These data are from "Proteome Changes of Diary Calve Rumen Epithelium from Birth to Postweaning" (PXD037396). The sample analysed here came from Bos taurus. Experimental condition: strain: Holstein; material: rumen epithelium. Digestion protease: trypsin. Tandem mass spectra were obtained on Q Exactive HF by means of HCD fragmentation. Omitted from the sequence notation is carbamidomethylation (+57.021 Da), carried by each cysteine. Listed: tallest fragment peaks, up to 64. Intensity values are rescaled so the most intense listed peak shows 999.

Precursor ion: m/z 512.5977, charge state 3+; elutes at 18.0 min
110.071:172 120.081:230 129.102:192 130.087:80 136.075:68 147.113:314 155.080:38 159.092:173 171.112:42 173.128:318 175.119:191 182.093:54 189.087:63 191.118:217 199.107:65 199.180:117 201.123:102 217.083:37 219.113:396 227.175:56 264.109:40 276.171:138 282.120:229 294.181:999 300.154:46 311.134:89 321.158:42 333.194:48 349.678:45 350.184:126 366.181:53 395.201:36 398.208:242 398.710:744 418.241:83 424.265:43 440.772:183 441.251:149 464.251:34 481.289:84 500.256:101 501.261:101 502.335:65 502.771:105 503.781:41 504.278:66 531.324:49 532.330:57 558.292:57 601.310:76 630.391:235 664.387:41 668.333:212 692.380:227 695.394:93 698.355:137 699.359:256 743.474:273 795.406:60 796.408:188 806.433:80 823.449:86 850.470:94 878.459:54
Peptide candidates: {"TVGYTVAAPEDTRR": "weak, 60%", "anything else": "weak, 40%"}
Measured neutral mass: 1534.771 Da
Matched peaks: 175.12 y1, 558.29 y10^2, 668.33 y12^2, 201.12 b2, 173.13 a2, 136.08 Y immonium
Probable co-eluting peptide: LLPPTPNNR/2 at m/z 511.29, with 227.18 b2, 500.26 y4, 601.31 y5, 698.36 y6, 795.41 y7